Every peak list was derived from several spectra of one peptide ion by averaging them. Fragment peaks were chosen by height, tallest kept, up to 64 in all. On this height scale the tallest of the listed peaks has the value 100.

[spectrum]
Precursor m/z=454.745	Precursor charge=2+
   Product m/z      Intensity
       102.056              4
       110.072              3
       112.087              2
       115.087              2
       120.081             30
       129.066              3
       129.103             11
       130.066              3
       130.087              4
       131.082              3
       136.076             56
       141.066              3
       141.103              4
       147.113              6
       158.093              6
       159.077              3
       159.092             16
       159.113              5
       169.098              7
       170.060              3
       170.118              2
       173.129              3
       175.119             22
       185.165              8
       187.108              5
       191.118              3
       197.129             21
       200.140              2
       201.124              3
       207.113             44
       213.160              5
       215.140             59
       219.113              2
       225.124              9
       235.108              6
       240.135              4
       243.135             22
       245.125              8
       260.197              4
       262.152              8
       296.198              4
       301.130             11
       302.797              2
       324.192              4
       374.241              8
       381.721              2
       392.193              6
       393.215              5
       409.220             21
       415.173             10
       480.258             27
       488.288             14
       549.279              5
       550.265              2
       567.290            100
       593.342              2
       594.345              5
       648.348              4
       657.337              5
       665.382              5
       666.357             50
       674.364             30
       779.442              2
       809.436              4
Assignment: ELVSAFSR - very strong
Modifications: none
Elemental formula: C40H65N11O13
Cleavages seen: 7 of 7
Annotated peaks: 102.056 -> a1 | 112.087 -> immonium R-NH3 | 120.081 -> immonium F | 131.082 -> int SA-CO | 141.066 -> int SA-H2O | 158.093 -> y1-NH3 | 159.077 -> int SA | 159.113 -> int VS-CO | 169.098 -> int VS-H2O | 175.119 -> y1 | 185.165 -> int LV-CO | 187.108 -> int VS | 191.118 -> int AF-CO | 207.113 -> int FS-CO | 213.160 -> int LV | 215.140 -> a2 | 219.113 -> int AF | 225.124 -> b2-H2O | 235.108 -> int FS | 243.135 -> b2 | 245.125 -> y2-NH3 | 262.152 -> y2 | 324.192 -> b3-H2O | 392.193 -> y3-NH3 | 409.220 -> y3 | 480.258 -> y4 | 549.279 -> y5-H2O | 550.265 -> y5-NH3 | 567.290 -> y5 | 648.348 -> y6-H2O | 666.357 -> y6 | 779.442 -> y7

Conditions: Source species: Escherichia coli. Precursor fragmentation: HCD.